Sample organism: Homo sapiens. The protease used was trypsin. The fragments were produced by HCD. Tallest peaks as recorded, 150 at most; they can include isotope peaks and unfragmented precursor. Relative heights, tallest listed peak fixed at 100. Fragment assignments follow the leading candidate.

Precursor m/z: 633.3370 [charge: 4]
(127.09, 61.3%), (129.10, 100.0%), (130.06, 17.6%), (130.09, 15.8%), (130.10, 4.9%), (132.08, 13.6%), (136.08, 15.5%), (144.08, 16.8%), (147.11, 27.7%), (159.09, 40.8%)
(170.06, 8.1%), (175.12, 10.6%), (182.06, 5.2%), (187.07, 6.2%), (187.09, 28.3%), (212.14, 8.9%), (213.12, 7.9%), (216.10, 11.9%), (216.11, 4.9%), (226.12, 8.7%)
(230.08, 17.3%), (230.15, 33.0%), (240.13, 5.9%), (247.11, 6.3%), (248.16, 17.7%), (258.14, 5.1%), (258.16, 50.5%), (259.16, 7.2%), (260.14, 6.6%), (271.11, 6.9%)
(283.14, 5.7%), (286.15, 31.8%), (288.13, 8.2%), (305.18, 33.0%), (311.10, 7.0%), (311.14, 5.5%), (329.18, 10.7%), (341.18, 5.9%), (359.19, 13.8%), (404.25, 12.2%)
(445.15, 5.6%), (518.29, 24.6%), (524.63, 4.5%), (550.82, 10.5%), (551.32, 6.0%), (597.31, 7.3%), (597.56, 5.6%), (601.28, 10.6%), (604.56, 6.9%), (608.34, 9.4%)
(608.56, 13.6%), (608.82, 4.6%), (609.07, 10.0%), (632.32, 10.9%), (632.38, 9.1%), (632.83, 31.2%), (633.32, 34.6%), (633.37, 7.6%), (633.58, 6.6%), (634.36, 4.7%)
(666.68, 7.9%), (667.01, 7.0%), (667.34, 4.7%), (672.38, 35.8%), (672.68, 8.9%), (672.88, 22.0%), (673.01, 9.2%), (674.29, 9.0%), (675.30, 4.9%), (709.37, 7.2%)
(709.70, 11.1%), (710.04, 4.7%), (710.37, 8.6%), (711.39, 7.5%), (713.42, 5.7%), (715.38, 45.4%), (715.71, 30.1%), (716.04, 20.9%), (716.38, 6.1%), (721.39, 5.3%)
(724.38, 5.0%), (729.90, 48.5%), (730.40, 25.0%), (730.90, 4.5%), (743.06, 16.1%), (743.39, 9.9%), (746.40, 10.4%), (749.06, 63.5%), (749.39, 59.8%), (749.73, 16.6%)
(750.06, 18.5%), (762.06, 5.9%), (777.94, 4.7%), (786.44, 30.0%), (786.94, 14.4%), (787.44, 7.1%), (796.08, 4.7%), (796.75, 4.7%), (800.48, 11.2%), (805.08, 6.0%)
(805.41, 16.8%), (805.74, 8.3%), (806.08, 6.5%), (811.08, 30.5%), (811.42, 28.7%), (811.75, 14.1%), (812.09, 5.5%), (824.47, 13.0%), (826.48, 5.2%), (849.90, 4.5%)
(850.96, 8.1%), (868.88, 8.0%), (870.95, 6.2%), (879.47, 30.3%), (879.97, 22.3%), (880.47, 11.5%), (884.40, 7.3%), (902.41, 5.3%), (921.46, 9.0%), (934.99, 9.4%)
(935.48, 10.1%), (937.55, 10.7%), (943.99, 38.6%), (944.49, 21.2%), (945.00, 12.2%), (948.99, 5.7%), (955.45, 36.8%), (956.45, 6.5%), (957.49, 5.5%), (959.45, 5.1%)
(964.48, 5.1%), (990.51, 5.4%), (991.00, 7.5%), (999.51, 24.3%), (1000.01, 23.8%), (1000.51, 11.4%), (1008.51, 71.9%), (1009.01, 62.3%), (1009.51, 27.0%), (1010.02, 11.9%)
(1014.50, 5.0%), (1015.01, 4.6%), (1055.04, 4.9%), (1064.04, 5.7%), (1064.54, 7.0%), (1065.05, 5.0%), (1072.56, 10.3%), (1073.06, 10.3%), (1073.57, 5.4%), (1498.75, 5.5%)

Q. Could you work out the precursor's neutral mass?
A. With 1.00728 as the proton mass, (m/z − 1.00728) × 4 = 2529.319 Da.

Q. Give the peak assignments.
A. 129.10 y1-H2O, 130.09 y1-NH3, 130.10 y1-H2O iso1, 147.11 y1, 159.09 immonium W, 187.07 EG internal, 230.15 y2-H2O, 240.13 KE-H2O internal, 248.16 y2, 258.14 KE internal, 258.16 a2, 259.16 a2 iso1, 260.14 WT-CO internal, 286.15 b2, 288.13 WT internal, 305.18 y3, 341.18 TKE-H2O internal, 359.19 TKE internal, 404.25 y4, 445.15 EEGE internal, 518.29 y5, 524.63 y14³⁺, 550.82 y10²⁺, 551.32 y10²⁺ iso1, 608.34 y11²⁺, 608.56 y21⁴⁺, 608.82 y21⁴⁺ iso1, 609.07 y21⁴⁺ iso2, 672.38 y12²⁺, 672.68 y18³⁺, 672.88 y12²⁺ iso1, 673.01 y18³⁺ iso1, 709.70 b18³⁺, 710.04 b18³⁺ iso1, 710.37 b18³⁺ iso2, 715.38 y19³⁺, 715.71 y19³⁺ iso1, 716.04 y19³⁺ iso2, 716.38 y19³⁺ iso3, 721.39 y13-NH3²⁺, 729.90 y13²⁺, 730.40 y13²⁺ iso1, 730.90 y13²⁺ iso2, 746.40 y7, 749.06 y20³⁺, 749.39 y20³⁺ iso1, 749.73 y20³⁺ iso2, 750.06 y20³⁺ iso3, 786.44 y14²⁺, 786.94 y14²⁺ iso1, 787.44 y14²⁺ iso2, 811.08 y21³⁺, 811.42 y21³⁺ iso1, 811.75 y21³⁺ iso2, 812.09 y21³⁺ iso3, 850.96 y15²⁺, 870.95 y16-NH3²⁺, 879.47 y16²⁺, 879.97 y16²⁺ iso1, 880.47 y16²⁺ iso2, 934.99 y17-H2O²⁺, 935.48 y17-NH3²⁺, 943.99 y17²⁺, 944.49 y17²⁺ iso1, 945.00 y17²⁺ iso2, 959.45 b8, 999.51 y18-H2O²⁺, 1000.01 y18-H2O²⁺ iso1, 1000.51 y18-H2O²⁺ iso2, 1008.51 y18²⁺, 1009.01 y18²⁺ iso1, 1009.51 y18²⁺ iso2, 1010.02 y18²⁺ iso3, 1055.04 b18-H2O²⁺, 1064.04 b18²⁺, 1064.54 b18²⁺ iso1, 1065.05 b18²⁺ iso2, 1072.56 y19²⁺, 1073.06 y19²⁺ iso1, 1073.57 y19²⁺ iso2

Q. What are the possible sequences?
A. VWTKEEGELDKDRVVIDNVGTK
Estimated confidence: confident